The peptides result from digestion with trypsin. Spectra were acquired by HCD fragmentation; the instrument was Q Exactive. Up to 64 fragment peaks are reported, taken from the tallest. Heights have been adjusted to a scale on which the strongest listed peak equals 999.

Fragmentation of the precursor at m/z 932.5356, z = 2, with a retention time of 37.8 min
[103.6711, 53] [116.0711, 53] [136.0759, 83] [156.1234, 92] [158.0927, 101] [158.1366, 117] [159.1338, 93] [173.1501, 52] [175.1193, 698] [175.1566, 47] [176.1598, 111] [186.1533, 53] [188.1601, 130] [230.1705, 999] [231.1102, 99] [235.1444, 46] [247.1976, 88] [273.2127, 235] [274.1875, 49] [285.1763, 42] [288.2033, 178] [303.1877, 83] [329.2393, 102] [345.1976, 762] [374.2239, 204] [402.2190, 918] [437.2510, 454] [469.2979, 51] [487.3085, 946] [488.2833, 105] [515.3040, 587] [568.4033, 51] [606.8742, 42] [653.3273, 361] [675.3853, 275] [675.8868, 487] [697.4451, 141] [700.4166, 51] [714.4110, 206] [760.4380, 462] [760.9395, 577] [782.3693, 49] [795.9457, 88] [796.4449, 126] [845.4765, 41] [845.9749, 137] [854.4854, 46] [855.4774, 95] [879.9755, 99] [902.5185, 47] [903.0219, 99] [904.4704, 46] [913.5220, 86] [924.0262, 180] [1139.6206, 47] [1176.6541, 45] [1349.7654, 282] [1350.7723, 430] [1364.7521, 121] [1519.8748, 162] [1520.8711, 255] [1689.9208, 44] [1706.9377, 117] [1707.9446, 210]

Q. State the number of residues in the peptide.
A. Number of residues: 12.

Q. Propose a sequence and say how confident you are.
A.
1. (+229.16)-DGLPLK(+229.16)ESEYVR: 0.99

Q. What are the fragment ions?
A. [(136.08, "Imm-Y"), (158.09, "y(1)-NH3"), (175.12, "y(1)"), (230.17, "tag ion"), (274.19, "y(2)"), (345.20, "b(1)"), (374.22, "a(2)"), (402.22, "b(2)"), (437.25, "y(3)"), (487.31, "a(3)"), (515.30, "b(3)"), (568.40, "internal PLK(+229.16)"), (653.33, "y(5)"), (675.39, "y(9)(2+)"), (697.45, "internal PLK(+229.16)E"), (714.41, "b(9)(2+)"), (760.44, "y(11)(2+)"), (760.94, "y(11)(2+)+i"), (782.37, "y(6)"), (795.95, "b(10)(2+)"), (796.44, "b(10)(2+)+i"), (845.48, "b(11)(2+)"), (913.52, "internal PLK(+229.16)ESE"), (924.03, "p-NH3(2+)"), (1139.62, "y(7)"), (1349.77, "y(9)"), (1350.77, "y(9)+i"), (1519.87, "y(11)"), (1520.87, "y(11)+i")]

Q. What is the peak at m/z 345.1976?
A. The m/z 345.1976 peak is b(1), meaning the first residue (D), charge 1+.

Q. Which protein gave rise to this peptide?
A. Titin (Ttn, A2ASS6), residues 29389 to 29400.

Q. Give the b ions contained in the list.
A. b1, b2, b3, b9, b10 and b11.

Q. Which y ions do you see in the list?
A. y1, y2, y3, y5, y6, y7, y9 and y11.